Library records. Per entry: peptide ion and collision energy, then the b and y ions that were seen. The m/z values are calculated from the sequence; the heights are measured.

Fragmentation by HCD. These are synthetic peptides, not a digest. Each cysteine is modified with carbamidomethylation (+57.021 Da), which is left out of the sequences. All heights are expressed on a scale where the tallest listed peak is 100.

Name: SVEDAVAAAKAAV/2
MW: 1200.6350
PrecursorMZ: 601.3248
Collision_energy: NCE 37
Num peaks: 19
118.086 16 y1+
187.108 100 b2+
189.123 14 y2+
260.160 3 y3+
316.150 14 b3+
388.255 46 y4+
431.177 20 b4+
459.293 29 y5+
502.214 21 b5+
530.330 22 y6+
601.367 43 y7+
672.320 2 b7+
700.435 13 y8+
743.357 2 b8+
771.472 5 y9+
886.499 5 y10+
1013.526 5 b11+
1015.542 5 y11+
1084.563 1 b12+

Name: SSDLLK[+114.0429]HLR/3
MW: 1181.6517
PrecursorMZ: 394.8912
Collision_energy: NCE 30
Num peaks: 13
175.071 42 b2+
175.119 65 y1+
288.203 87 y2+
290.098 10 b3+
334.204 23 y4++
390.746 48 y5++
425.262 100 y3+
447.288 48 y6++
504.801 46 y7++
548.317 49 y8++
667.400 78 y4+
780.484 52 y5+
893.568 6 y6+

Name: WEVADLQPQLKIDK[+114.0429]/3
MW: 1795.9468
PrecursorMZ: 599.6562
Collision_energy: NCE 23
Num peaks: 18
261.156 9 y1+
316.129 30 b2+
415.198 9 b3+
478.282 93 y7++
542.311 3 y8++
598.854 4 y9++
601.262 34 b5+
617.362 9 y4+
656.367 5 y10++
691.886 21 y11++
714.346 19 b6+
730.446 13 y5+
741.420 48 y12++
768.906 6 b13++
805.941 10 y13++
842.404 18 b7+
858.504 4 y6+
955.557 100 y7+